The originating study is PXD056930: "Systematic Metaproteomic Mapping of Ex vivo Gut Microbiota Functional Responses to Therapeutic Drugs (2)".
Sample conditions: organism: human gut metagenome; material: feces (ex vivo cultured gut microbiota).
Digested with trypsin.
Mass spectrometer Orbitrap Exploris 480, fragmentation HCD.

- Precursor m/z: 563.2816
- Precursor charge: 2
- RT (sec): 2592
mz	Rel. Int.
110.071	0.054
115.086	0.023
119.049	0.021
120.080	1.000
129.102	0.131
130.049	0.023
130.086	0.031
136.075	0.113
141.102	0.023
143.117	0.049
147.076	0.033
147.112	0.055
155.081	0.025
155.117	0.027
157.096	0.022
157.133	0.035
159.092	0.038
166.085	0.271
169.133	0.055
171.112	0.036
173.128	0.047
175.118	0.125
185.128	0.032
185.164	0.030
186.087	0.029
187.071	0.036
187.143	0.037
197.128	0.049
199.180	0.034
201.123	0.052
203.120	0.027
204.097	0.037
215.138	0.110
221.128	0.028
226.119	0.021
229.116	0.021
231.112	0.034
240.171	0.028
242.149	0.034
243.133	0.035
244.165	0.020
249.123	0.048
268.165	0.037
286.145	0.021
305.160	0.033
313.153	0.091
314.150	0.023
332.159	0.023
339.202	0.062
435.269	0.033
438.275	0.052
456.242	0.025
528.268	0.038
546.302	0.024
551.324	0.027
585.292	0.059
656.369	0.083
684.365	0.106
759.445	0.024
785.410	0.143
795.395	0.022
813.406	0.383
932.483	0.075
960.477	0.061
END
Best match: ERIEGVEFF [98%]
Molecular formula: C52H76N12O16
Monoisotopic mass: 1124.5502 Da
Observed mass: 1124.549 Da
Termini: one end was not made by the enzyme
Residues whose order the peaks leave open: E1-E4
Peak labels: F immonium 120.080; b7 813.406; y1 166.085; a7 785.410; internal GV-CO 129.102; internal IE-CO 215.138; b6 684.365; y2 313.153; a6 656.369; a8 932.483; b8 960.477; b5 585.292; internal VE-CO 201.123; b4 528.268; internal EG 187.071; internal IE 243.133; b7-H2O 795.395; internal GV 157.096; internal VE 229.116